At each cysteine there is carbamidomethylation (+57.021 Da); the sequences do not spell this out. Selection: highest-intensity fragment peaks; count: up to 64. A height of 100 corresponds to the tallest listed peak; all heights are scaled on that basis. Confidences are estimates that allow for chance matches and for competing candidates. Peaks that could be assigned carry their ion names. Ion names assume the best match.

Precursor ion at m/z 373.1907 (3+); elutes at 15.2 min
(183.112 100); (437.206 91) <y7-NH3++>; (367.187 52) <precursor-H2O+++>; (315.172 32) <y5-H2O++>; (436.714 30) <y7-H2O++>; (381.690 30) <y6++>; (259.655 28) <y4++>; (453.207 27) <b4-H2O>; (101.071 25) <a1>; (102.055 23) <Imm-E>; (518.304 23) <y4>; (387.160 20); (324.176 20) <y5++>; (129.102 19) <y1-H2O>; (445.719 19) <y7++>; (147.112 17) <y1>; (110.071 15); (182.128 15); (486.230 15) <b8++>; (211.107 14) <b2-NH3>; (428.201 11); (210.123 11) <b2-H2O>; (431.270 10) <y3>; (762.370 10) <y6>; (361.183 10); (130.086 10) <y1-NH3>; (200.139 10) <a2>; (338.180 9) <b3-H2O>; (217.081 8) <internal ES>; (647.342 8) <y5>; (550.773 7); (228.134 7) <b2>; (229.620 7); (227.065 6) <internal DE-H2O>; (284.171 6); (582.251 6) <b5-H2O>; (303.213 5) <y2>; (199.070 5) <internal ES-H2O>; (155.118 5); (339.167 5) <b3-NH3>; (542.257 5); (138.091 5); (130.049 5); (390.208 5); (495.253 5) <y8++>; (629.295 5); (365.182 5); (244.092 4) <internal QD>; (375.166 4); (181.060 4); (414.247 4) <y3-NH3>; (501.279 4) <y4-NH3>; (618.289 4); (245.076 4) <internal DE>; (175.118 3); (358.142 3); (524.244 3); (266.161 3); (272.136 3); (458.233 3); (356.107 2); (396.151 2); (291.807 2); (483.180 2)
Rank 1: QVQDESQRK, probability 99%
PTMs: none; Molecular formula: C44H76N16O18; Monoisotopic mass: 1116.5523 Da; Mass error: -1.9 ppm; Intensity explained: 69%; Cleavages seen: 8 of 8; Species: Homo sapiens; Observed mass: 1116.550 Da

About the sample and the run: Origin (species): Homo sapiens. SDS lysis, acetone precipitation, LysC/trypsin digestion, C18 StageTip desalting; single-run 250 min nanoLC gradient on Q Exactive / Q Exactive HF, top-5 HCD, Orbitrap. Conditions of this sample: material: primary fallopian tube epithelial cells. Digested with trypsin. For these spectra the fragmentation method was HCD.